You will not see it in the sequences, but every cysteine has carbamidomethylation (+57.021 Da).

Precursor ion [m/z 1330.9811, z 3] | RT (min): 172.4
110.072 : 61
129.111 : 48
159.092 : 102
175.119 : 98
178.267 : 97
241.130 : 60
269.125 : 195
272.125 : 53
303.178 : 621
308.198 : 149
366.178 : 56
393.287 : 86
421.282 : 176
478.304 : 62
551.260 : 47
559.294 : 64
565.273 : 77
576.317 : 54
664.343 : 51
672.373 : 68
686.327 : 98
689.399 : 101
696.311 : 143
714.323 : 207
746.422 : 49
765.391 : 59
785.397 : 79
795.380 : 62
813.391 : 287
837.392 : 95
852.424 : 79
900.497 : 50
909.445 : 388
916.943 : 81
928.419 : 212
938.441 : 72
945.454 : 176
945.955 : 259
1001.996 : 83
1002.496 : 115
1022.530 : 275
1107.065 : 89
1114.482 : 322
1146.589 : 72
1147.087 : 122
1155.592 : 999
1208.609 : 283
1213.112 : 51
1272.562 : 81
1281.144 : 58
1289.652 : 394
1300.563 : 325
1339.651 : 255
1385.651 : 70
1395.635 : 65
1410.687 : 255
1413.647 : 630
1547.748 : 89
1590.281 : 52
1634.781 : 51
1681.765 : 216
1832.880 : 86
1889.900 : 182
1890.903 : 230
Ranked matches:
* STTWTHVDGEWLPGNPPLIGPTSHAMWLGSTVFDGAR (99%)
Calculated mass: 3989.9159 Da
Explained intensity: 91%
Cleavages seen: 25 of 36
Protein match: Probable branched-chain-amino-acid aminotransferase (ilvE1, Q2KAZ1)
Protein positions: 9-45
Observed mass: 3989.921 Da
Residues whose order the peaks leave open: S1-H6, G9-E10, P13-N15, P21-T22, F33-D34, G35-A36
Peak labels: H immonium = 110.072 | W immonium = 159.092 | y1 = 175.119 | internal PGN = 269.125 | b3-H2O = 272.125 | y3 = 303.178 | internal PPL = 308.198 | internal PGNP = 366.178 | internal PPLI = 421.282 | internal PPLIG = 478.304 | y5 = 565.273 | internal PGNPPL = 576.317 | y6 = 664.343 | a6 = 686.327 | b6-H2O = 696.311 | b6 = 714.323 | y7 = 765.391 | a7 = 785.397 | b7-H2O = 795.380 | b7 = 813.391 | y8 = 852.424 | y9 = 909.445 | y17++ = 916.943 | b8 = 928.419 | b17++ = 938.441 | y18++ = 945.454 | y18++ 13C = 945.955 | y19++ = 1001.996 | y19++ 13C = 1002.496 | y10 = 1022.530 | y21++ = 1107.065 | b10 = 1114.482 | y22-H2O++ = 1146.589 | y22-NH3++ = 1147.087 | y22++ = 1155.592 | y11 = 1208.609 | a11 = 1272.562 | y25-NH3++ = 1281.144 | y25++ = 1289.652 | b11 = 1300.563 | y12 = 1339.651 | a12 = 1385.651 | b12-H2O = 1395.635 | y13 = 1410.687 | b12 = 1413.647 | y14 = 1547.748 | y15 = 1634.781 | b15 = 1681.765 | y17 = 1832.880 | y18 = 1889.900 | y18 13C = 1890.903

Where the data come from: Sample: Rhizobium etli CFN 42. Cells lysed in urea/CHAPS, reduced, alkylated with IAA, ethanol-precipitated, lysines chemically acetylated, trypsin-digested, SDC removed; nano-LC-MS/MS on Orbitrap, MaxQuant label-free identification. Sample details: strain: CFN42; material: free-living cells; setting: free-living culture; time: 6 h growth; medium: minimal medium with ammonium chloride and succinate. The proteins were cleaved with trypsin. Mass spectrometer LTQ, fragmentation HCD.